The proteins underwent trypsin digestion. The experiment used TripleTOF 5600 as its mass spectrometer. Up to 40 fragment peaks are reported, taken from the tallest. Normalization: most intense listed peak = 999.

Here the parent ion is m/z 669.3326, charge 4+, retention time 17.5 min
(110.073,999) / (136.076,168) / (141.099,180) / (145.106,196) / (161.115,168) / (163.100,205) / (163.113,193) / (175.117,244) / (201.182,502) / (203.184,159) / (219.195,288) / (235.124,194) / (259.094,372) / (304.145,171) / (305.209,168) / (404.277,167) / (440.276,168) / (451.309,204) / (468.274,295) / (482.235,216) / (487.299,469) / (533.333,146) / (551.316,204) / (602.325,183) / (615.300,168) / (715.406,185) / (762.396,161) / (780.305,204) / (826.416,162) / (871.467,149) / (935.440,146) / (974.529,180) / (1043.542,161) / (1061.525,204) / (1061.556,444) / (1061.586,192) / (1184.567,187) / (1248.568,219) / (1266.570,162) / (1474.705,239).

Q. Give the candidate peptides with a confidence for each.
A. (itraq8)-YM(ox)PNHAMTPHISGTTIDAQLR (0.99)

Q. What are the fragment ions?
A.
| m/z | ion |
|---|---|
| 110.073 | Imm-H |
| 136.076 | Imm-Y |
| 175.117 | y1+ |
| 305.209 | tag ion |
| 440.276 | a1+ |
| 468.274 | b1+ |
| 482.235 | b5++ |
| 487.299 | y4+ |
| 602.325 | y5+ |
| 615.300 | b2+ |
| 715.406 | y6+ |
| 826.416 | b4+ |
| 974.529 | y9+ |
| 1043.542 | y10-H2O+ |
| 1061.556 | y10+ |
| 1248.568 | b8-H2O+ |
| 1266.570 | b8+ |

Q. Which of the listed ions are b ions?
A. b1, b2, b4, b5 and b8.

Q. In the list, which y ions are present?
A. y1, y4, y5, y6, y9 and y10.

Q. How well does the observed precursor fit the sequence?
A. Calculated m/z: 669.3400; error: -11.1 ppm.